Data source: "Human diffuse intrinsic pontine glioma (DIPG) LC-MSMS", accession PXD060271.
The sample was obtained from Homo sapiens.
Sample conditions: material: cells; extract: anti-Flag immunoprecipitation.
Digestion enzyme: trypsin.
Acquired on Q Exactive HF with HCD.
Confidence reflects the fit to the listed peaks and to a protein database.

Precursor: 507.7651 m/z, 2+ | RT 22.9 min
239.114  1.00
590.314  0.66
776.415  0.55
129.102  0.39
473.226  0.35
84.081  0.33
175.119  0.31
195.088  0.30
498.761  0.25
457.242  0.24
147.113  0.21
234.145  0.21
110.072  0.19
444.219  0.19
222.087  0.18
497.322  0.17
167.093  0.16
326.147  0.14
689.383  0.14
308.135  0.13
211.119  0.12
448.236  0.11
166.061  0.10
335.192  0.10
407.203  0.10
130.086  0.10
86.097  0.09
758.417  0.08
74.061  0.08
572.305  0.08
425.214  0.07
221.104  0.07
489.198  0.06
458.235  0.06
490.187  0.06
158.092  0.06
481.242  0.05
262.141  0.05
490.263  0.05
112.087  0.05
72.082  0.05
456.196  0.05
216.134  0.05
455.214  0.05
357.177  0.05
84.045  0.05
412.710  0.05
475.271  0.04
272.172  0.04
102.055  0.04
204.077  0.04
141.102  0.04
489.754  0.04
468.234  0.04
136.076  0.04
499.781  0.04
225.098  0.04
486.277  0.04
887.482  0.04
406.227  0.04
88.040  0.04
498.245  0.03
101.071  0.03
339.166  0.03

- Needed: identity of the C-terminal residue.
  K (lysine).

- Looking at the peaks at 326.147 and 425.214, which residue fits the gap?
  The separation is 99.067, consistent with valine (V) at residue mass 99.068.

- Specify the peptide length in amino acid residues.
  10 residues.

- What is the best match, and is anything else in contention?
  THSVPSATSK (99%)

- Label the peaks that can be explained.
  72.08  imm. V
74.06  a1
84.08  imm. K-NH3
110.07  imm. H
129.10  y1-H2O
130.09  y1-NH3
147.11  y1
211.12  a2
216.13  y2-H2O
221.10  b2-H2O
225.10  HS internal
234.15  y2
239.11  b2
308.14  b3-H2O
326.15  b3
335.19  y3
357.18  PSAT internal
406.23  y4
407.20  b4-H2O
425.21  b4
448.24  y9-H2O++
457.24  y9++
498.76  precursor-H2O++
572.31  y6-H2O
590.31  y6
689.38  y7
776.42  y8

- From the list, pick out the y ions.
  y1, y2, y3, y4, y6, y7, y8 and y9.

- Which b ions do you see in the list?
  b2, b3 and b4.